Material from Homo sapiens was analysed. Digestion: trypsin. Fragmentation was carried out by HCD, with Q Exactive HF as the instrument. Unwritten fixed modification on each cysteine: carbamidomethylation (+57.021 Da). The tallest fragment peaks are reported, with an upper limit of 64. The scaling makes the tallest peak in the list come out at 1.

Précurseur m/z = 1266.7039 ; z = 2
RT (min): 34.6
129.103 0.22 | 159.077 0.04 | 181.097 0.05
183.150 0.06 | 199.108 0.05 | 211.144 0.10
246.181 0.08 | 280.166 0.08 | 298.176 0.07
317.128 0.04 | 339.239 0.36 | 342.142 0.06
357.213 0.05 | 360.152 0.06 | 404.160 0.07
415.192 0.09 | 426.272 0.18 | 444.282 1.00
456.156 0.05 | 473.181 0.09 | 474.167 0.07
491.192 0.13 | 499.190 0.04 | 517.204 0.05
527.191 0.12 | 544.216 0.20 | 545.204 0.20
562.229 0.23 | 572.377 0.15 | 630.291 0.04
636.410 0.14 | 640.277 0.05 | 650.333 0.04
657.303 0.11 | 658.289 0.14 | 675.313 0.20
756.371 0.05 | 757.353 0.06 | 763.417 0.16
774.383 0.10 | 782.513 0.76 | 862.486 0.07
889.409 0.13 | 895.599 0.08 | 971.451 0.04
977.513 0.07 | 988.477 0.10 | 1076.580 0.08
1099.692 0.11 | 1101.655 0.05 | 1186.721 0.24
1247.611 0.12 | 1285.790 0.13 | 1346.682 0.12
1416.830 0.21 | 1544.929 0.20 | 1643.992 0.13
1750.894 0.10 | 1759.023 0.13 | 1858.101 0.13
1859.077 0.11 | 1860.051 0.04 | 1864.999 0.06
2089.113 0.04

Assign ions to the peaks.
y2 246.181
y4 444.282
y5 572.377
y7 782.513
y8 895.599
y10 1099.692
y11 1186.721
y12 1285.790
y13 1416.830
y14 1544.929
y15 1643.992
y16 1759.023
y17 1858.101
b2 159.077
b4 360.152
b5 491.192
b6 562.229
b7 675.313
b8 774.383
b9 889.409
b10 988.477
b12 1247.611
b13 1346.682
b17 1750.894
b20 2089.113
y1-H2O 129.103
y4-H2O 426.272
b4-H2O 342.142
b5-H2O 473.181
b5-NH3 474.167
b6-H2O 544.216
b6-NH3 545.204
b7-H2O 657.303
b7-NH3 658.289
b8-H2O 756.371
b8-NH3 757.353
b10-NH3 971.451
int(PT-H2O) 181.097
int(IP-CO) 183.150
int(PT) 199.108
int(IP) 211.144
int(PTV-H2O) 280.166
int(PTV) 298.176
int(NMA) 317.128
int(PLK) 339.239
int(ASNM) 404.160
int(PLKPTV) 636.410

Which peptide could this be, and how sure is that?
1. SASNMAIVDVKMVSGFIPLKPTVK [high, 99%]

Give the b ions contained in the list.
b2, b4, b5, b6, b7, b8, b9, b10, b12, b13, b17 and b20.

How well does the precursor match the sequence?
From the calculated m/z, 1266.7000, an error of +3.0 ppm follows.

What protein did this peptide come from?
Alpha-2-macroglobulin (A2M, P01023), residues 1374 to 1397.